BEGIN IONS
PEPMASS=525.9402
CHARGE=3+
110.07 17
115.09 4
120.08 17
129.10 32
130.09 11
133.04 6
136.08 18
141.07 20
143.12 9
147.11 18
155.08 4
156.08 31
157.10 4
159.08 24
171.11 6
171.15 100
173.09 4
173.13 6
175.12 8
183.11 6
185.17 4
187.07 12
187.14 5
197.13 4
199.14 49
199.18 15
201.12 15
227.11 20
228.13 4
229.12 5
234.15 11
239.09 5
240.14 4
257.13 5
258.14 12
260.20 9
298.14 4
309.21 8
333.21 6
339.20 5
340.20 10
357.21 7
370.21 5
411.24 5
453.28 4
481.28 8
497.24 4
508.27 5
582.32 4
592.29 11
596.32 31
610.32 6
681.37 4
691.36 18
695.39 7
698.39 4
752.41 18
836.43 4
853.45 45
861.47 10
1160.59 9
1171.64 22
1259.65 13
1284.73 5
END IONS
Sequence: ADIGVAM[Carbamidomethyl]GIVGSDVSK [likely, 65%]
Precursor neutral mass: 1574.799 Da
Interpreted peaks: 147.11 = y1; 234.15 = y2; 333.21 = y3; 592.29 = y6; 691.36 = y7; 861.47 = y9; 610.32 = y12²⁺; 187.07 = b2; 129.10 = y1-H2O; 130.09 = y1-NH3; 159.08 = a2

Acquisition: The sample material stems from Mus musculus. The digestion used trypsin. Measurements were performed with timsTOF as the instrument. Processing: isotope clusters collapsed and converted to charge 1; other peaks left as measured.